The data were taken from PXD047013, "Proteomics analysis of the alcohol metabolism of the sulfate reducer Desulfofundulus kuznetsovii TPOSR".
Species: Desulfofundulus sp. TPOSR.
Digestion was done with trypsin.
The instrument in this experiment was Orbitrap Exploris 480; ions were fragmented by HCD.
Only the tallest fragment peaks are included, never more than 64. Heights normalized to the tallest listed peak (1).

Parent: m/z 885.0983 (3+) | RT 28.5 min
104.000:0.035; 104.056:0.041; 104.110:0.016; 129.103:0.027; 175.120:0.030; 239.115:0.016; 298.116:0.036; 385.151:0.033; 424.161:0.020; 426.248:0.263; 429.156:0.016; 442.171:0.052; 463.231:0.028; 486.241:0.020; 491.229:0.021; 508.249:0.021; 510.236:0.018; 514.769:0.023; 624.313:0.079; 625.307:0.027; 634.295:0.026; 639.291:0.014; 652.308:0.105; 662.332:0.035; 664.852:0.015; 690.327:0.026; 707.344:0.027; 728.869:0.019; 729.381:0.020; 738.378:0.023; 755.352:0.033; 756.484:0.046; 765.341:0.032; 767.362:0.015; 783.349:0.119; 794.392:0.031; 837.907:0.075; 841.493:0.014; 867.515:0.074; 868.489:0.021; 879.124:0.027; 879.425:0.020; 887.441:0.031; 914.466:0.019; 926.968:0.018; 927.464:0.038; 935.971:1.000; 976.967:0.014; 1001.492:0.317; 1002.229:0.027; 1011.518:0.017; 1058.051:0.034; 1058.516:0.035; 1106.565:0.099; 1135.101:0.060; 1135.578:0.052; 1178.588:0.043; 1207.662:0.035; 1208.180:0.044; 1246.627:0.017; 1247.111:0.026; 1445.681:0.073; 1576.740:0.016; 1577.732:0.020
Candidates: {"GSH[Oxidation]SGPLMPVSMQQATPSRFDGPPR": "secure"}
Calculated mass: 2652.2537 Da
Mass error: +7.3 ppm
Share of listed intensity explained: 69%
Source protein: Fructose-1,6-bisphosphate aldolase/phosphatase (fbp, A0A1M6EZI1)
Residues: 265-289
Measured neutral mass: 2652.273 Da
Marked peaks: [(175.120, "y1"), (426.248, "y4"), (514.769, "y9(2+)"), (728.869, "y13(2+)"), (794.392, "y14(2+)"), (837.907, "y15(2+)"), (887.441, "y16(2+)"), (935.971, "y17(2+)"), (1001.492, "y18(2+)"), (1106.565, "y20(2+)"), (1178.588, "y22(2+)"), (298.116, "b3"), (385.151, "b4"), (442.171, "b5"), (652.308, "b7"), (783.349, "b8"), (926.968, "y17-H2O(2+)"), (927.464, "y17-NH3(2+)"), (424.161, "b5-H2O"), (634.295, "b7-H2O"), (765.341, "b8-H2O"), (624.313, "a7"), (755.352, "a8"), (879.425, "precursor-NH3(3+)")]